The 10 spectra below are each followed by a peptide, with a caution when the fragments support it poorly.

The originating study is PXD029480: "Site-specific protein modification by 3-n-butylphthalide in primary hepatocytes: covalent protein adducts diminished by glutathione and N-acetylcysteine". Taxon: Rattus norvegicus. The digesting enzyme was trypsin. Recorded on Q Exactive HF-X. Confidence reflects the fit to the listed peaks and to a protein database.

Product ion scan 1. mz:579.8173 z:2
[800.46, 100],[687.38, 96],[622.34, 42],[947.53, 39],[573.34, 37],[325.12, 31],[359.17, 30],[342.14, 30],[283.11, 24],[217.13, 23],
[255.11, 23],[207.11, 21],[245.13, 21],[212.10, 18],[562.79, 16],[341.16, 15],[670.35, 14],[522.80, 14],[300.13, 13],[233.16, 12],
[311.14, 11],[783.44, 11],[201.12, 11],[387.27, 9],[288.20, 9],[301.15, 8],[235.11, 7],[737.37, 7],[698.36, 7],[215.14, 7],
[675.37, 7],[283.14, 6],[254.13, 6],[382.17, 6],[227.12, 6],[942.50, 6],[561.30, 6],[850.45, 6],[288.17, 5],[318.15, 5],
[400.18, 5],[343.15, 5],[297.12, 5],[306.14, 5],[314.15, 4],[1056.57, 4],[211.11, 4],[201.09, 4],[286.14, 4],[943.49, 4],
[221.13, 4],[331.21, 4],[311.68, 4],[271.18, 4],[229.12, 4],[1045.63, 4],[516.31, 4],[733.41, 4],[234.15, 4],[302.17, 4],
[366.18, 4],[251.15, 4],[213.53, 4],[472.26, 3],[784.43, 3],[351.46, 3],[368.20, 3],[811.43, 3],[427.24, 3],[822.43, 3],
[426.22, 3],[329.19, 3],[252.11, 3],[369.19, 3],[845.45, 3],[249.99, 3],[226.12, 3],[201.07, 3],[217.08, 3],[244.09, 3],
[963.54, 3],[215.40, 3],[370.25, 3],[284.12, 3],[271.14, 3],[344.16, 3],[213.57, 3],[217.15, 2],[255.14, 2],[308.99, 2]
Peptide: NPFLNGEVIR
Probability correct: 99%
Backbone bonds with an ion: 8 of 9; Protein match: 3-hydroxyacyl-CoA dehydrogenase type-2 (Hsd17b10, O70351); Peptide ends: one end was not made by the enzyme
Fragment matches: 288.20 [y2], 387.27 [y3], 516.31 [y4], 573.34 [y5], 687.38 [y6], 800.46 [y7], 947.53 [y8], 522.80 [y9²⁺], 212.10 [b2], 359.17 [b3], 472.26 [b4], 271.18 [y2-NH3], 370.25 [y3-NH3], 670.35 [y6-NH3], 783.44 [y7-NH3], 341.16 [b3-H2O], 342.14 [b3-NH3], 245.13 [PF internal], 286.14 [GEV internal], 400.18 [NGEV internal]

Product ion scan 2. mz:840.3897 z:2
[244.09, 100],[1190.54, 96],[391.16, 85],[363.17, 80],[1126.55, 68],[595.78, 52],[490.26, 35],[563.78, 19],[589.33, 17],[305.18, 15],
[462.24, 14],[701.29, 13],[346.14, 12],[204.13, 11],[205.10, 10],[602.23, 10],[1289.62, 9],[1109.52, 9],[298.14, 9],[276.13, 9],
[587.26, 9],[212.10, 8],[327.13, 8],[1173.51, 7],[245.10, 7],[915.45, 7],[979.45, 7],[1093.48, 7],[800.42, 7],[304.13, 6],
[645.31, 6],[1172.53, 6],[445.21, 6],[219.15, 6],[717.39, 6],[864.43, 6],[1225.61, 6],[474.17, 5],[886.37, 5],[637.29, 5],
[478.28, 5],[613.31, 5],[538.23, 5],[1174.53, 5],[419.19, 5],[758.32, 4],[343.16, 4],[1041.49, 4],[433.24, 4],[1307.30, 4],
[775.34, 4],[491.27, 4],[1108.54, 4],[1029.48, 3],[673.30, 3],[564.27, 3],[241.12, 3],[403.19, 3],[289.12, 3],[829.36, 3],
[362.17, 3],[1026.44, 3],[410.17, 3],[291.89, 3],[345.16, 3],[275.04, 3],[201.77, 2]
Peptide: DAGFVPNDM[Oxidation]QVGQTGK
Probability correct: 99%
Backbone bonds with an ion: 11 of 15; Protein match: Electron transfer flavoprotein subunit alpha, mitochondrial (Etfa, P13803); Peptide ends: one end was not made by the enzyme
Fragment matches: 305.18 [y3], 433.24 [y4], 490.26 [y5], 589.33 [y6], 717.39 [y7], 864.43 [y8], 979.45 [y9], 1093.48 [y10], 1190.54 [y11], 595.78 [y11²⁺], 1289.62 [y12], 645.31 [y12²⁺], 244.09 [b3], 391.16 [b4], 800.42 [y8-CH4SO], 915.45 [y9-CH4SO], 1126.55 [y11-CH4SO], 1172.53 [y11-H2O], 563.78 [y11-CH4SO²⁺], 587.26 [y11-NH3²⁺], 1225.61 [y12-CH4SO], 613.31 [y12-CH4SO²⁺], 1173.51 [b11-NH3], 327.13 [PND internal], 701.29 [PNDM[Oxidation]QV internal]

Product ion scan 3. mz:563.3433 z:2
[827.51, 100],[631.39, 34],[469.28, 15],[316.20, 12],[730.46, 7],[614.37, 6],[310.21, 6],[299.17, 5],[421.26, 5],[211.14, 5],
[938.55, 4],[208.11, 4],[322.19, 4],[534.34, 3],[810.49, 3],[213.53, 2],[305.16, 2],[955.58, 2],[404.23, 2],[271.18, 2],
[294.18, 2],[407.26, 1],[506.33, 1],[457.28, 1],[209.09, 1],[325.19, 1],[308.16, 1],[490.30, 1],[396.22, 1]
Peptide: GLQPVPIVFR
Probability correct: 99%
Backbone bonds with an ion: 7 of 9; Protein match: Pyruvate dehydrogenase E1 component subunit beta, mitochondrial (Pdhb, P49432); Peptide ends: one end was not made by the enzyme
Fragment matches: 322.19 [y2], 421.26 [y3], 534.34 [y4], 631.39 [y5], 316.20 [y5²⁺], 730.46 [y6], 827.51 [y7], 955.58 [y8], 299.17 [b3], 396.22 [b4], 305.16 [y2-NH3], 404.23 [y3-NH3], 614.37 [y5-NH3], 810.49 [y7-NH3], 938.55 [y8-NH3], 271.18 [a3], 294.18 [PVP internal], 310.21 [VPI internal], 457.28 [PIVF internal], 506.33 [PVPIV internal]

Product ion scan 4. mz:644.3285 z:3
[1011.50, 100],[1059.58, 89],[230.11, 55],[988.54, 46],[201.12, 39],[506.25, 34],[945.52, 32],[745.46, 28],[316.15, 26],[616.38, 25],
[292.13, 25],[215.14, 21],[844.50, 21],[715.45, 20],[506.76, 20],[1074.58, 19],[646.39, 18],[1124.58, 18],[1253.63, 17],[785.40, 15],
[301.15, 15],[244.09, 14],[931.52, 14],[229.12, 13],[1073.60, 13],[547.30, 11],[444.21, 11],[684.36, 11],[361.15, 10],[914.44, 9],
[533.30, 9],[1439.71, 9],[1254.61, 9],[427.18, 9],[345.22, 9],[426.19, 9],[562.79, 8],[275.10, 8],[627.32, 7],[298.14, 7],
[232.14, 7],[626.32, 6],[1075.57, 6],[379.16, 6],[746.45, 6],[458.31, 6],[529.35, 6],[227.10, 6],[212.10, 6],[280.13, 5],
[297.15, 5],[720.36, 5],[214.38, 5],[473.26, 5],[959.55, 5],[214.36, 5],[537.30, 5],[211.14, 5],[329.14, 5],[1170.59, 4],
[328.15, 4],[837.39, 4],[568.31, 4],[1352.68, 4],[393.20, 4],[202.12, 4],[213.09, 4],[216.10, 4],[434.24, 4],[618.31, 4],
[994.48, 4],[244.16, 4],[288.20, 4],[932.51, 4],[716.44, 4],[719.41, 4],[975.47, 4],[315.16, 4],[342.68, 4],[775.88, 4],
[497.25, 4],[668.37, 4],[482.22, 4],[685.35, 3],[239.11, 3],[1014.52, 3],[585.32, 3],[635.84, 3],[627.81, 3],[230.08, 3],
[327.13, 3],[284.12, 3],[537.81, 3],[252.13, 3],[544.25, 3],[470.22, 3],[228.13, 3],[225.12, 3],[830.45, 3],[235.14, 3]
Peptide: TVYQSVELPETHQMLR
Probability correct: 99%
Backbone bonds with an ion: 11 of 15; Protein match: Short-chain specific acyl-CoA dehydrogenase, mitochondrial (Acads, P15651); Peptide ends: one end was not made by the enzyme
Fragment matches: 288.20 [y2], 547.30 [y4], 684.36 [y5], 342.68 [y5²⁺], 785.40 [y6], 393.20 [y6²⁺], 914.44 [y7], 1011.50 [y8], 506.25 [y8²⁺], 1124.58 [y9], 562.79 [y9²⁺], 1253.63 [y10], 627.32 [y10²⁺], 1352.68 [y11], 1439.71 [y12], 720.36 [y12²⁺], 201.12 [b2], 994.48 [y8-NH3], 497.25 [y8-H2O²⁺], 618.31 [y10-H2O²⁺], 775.88 [y13-NH3²⁺], 297.15 [QSV-H2O internal], 315.16 [QSV internal], 379.16 [YQS internal]

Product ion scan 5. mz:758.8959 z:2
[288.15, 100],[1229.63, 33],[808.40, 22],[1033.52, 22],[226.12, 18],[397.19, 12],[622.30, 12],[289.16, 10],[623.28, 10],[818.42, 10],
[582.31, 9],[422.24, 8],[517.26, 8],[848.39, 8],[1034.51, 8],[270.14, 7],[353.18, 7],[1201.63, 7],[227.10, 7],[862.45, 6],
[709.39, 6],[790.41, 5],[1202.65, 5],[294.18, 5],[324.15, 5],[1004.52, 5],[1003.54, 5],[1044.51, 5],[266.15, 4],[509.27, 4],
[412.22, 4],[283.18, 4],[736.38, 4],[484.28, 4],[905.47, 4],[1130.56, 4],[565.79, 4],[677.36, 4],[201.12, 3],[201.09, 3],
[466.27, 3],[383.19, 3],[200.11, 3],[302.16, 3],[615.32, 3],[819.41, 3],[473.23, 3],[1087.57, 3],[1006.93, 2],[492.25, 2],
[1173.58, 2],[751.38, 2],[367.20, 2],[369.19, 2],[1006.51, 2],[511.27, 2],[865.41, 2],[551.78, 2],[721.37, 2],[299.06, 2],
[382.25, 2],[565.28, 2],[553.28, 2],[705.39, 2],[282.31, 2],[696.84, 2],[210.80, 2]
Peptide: GKPEPPAMPQPVPTA
Probability correct: 99%
Backbone bonds with an ion: 9 of 14; Protein match: Small ribosomal subunit protein uS3 (Rps3, P62909); Peptide ends: one end was not made by the enzyme
Fragment matches: 288.15 [y3], 484.28 [y5], 709.39 [y7], 283.18 [b3], 412.22 [b4], 509.27 [b5], 677.36 [b7], 808.40 [b8], 905.47 [b9], 1033.52 [b10], 517.26 [b10²⁺], 1130.56 [b11], 565.79 [b11²⁺], 1229.63 [b12], 615.32 [b12²⁺], 270.14 [y3-H2O], 466.27 [y5-H2O], 1087.57 [y11-H2O], 721.37 [y14-H2O²⁺], 266.15 [b3-NH3], 492.25 [b5-NH3], 226.12 [PQ internal], 294.18 [PVP internal], 397.19 [PPAM internal], 422.24 [PQPV internal], 622.30 [PPAMPQ internal]

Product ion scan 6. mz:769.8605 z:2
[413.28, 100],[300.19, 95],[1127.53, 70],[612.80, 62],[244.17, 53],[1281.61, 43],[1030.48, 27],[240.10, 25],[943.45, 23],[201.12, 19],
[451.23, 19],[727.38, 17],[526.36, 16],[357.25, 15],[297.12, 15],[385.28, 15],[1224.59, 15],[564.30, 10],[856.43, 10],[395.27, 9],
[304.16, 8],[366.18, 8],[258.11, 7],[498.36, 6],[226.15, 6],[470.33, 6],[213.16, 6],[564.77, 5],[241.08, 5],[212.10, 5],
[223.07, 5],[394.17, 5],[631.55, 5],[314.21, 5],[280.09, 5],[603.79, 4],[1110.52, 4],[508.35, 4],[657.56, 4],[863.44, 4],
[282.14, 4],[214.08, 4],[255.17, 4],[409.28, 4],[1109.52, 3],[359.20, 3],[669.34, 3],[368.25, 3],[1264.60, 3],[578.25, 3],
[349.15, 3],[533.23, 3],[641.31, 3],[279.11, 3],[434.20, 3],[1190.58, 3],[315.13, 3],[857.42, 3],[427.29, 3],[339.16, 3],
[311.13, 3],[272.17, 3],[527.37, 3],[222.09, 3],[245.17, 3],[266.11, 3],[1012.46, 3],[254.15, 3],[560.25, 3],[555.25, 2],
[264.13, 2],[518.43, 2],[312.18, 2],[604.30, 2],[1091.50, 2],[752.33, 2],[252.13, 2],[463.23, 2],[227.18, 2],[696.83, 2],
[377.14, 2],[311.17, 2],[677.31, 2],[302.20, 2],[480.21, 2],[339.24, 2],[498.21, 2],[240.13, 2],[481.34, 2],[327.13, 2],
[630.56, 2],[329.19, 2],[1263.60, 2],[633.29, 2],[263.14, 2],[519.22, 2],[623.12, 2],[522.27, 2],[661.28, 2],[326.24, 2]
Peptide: EQGPPSSEYIFER
Probability correct: 99%
Backbone bonds with an ion: 9 of 12; Protein match: Ornithine aminotransferase, mitochondrial (Oat, P04182); Peptide ends: one end was not made by the enzyme
Fragment matches: 304.16 [y2], 451.23 [y3], 727.38 [y5], 856.43 [y6], 943.45 [y7], 1030.48 [y8], 1127.53 [y9], 1224.59 [y10], 612.80 [y10²⁺], 1281.61 [y11], 641.31 [y11²⁺], 258.11 [b2], 315.13 [b3], 434.20 [y3-NH3], 463.23 [y7-H2O²⁺], 1012.46 [y8-H2O], 1109.52 [y9-H2O], 1110.52 [y9-NH3], 603.79 [y10-H2O²⁺], 1263.60 [y11-H2O], 1264.60 [y11-NH3], 696.83 [y12-NH3²⁺], 240.10 [b2-H2O], 241.08 [b2-NH3], 297.12 [b3-H2O], 394.17 [b4-H2O], 578.25 [b6-H2O], 661.28 [PPSSEY internal], 677.31 [PSSEYI internal]

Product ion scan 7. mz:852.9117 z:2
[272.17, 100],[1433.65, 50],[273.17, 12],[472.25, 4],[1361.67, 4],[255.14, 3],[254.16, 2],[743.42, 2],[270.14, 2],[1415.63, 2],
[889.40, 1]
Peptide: STVAGESGSADTVRDPR
Probability correct: 60%
Fragment matches: 272.17 [y2], 743.42 [y6], 1433.65 [b15], 254.16 [y2-H2O], 270.14 [b3-H2O], 1415.63 [b15-H2O], 472.25 [DTVR internal]

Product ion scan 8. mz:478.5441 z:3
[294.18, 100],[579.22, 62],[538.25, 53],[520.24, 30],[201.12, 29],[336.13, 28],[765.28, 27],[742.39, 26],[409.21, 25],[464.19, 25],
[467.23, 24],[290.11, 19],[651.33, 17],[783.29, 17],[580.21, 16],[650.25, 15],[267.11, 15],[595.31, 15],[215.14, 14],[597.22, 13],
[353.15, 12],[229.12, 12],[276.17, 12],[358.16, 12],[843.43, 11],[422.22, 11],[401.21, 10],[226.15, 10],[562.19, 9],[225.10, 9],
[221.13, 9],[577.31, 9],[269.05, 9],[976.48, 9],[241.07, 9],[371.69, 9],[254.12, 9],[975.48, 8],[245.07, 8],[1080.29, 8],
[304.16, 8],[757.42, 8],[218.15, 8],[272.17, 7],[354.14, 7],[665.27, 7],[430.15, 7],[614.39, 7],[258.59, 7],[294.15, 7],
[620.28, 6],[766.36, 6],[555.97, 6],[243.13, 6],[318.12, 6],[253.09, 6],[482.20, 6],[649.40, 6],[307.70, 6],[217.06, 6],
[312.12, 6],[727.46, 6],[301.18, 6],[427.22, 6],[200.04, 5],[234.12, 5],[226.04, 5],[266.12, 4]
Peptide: ESHQDADIEDFK
Probability correct: 99%
Backbone bonds with an ion: 8 of 11; Protein match: Endoplasmic reticulum chaperone BiP (Hspa5, P06761); Peptide ends: one end was not made by the enzyme
Fragment matches: 294.18 [y2], 409.21 [y3], 538.25 [y4], 651.33 [y5], 766.36 [y6], 354.14 [b3], 482.20 [b4], 597.22 [b5], 783.29 [b7], 276.17 [y2-H2O], 520.24 [y4-H2O], 336.13 [b3-H2O], 464.19 [b4-H2O], 579.22 [b5-H2O], 290.11 [b5-H2O²⁺], 650.25 [b6-H2O], 765.28 [b7-H2O], 225.10 [SH internal], 229.12 [DI internal], 358.16 [DIE internal]

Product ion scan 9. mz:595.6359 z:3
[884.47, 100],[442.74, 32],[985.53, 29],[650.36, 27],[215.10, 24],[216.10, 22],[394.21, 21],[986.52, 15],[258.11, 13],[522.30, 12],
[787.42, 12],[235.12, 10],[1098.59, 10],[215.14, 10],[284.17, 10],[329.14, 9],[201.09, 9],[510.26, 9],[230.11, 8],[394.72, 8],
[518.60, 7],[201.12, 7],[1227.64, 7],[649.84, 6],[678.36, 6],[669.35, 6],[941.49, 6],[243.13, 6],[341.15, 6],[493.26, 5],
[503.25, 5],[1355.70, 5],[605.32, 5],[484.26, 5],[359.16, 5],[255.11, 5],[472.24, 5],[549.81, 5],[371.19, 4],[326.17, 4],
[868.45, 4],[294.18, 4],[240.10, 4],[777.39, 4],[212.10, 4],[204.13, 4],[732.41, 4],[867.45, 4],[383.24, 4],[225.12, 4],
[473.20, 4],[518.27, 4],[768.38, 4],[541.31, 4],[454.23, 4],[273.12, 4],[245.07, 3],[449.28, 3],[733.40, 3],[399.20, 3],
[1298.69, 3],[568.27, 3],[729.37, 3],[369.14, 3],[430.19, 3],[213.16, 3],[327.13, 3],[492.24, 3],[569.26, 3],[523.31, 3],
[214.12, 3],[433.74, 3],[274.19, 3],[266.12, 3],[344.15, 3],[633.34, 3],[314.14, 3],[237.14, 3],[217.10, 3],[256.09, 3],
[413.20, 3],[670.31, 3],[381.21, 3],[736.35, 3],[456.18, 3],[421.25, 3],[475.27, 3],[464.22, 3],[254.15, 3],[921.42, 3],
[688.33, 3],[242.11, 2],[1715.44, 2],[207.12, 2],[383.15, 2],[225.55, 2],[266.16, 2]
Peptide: DVNTGAELTPHQTFVR
Probability correct: 99%
Backbone bonds with an ion: 13 of 15; Protein match: Dolichyl-diphosphooligosaccharide--protein glycosyltransferase subunit 2 (Rpn2, P25235); Peptide ends: one end was not made by the enzyme
Fragment matches: 274.19 [y2], 421.25 [y3], 522.30 [y4], 650.36 [y5], 787.42 [y6], 394.21 [y6²⁺], 884.47 [y7], 442.74 [y7²⁺], 985.53 [y8], 493.26 [y8²⁺], 1098.59 [y9], 549.81 [y9²⁺], 1227.64 [y10], 1298.69 [y11], 649.84 [y11²⁺], 1355.70 [y12], 678.36 [y12²⁺], 215.10 [b2], 329.14 [b3], 430.19 [b4], 568.27 [b11²⁺], 633.34 [y5-NH3], 867.45 [y7-NH3], 433.74 [y7-H2O²⁺], 484.26 [y8-H2O²⁺], 605.32 [y10-H2O²⁺], 669.35 [y12-H2O²⁺], 777.39 [y14-NH3²⁺], 215.14 [LT internal], 235.12 [PH internal], 255.11 [NTG-H2O internal], 273.12 [NTG internal], 371.19 [GAEL internal], 464.22 [TPHQ internal]

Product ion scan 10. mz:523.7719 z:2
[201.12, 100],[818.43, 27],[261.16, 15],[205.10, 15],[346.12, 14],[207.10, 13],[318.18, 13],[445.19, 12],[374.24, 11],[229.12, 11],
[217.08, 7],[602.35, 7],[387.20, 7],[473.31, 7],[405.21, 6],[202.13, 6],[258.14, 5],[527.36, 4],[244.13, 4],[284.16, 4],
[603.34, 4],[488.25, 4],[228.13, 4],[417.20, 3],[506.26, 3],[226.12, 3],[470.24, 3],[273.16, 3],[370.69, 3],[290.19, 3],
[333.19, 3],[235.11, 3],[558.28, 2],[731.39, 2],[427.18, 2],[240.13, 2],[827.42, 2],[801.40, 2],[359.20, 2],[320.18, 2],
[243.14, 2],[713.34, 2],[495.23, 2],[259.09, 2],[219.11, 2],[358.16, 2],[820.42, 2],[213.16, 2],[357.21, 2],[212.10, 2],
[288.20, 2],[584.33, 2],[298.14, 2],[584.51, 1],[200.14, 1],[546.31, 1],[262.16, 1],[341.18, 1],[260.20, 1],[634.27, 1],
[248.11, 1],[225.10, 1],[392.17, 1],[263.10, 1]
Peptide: DISEEVLNK
Probability correct: 99%
Backbone bonds with an ion: 6 of 8
Fragment matches: 261.16 [y2], 374.24 [y3], 473.31 [y4], 602.35 [y5], 731.39 [y6], 818.43 [y7], 229.12 [b2], 445.19 [b4], 244.13 [y2-NH3], 357.21 [y3-NH3], 584.33 [y5-H2O], 801.40 [y7-NH3], 298.14 [b3-H2O], 427.18 [b4-H2O], 201.12 [a2], 417.20 [a4], 213.16 [VL internal], 358.16 [EEV internal]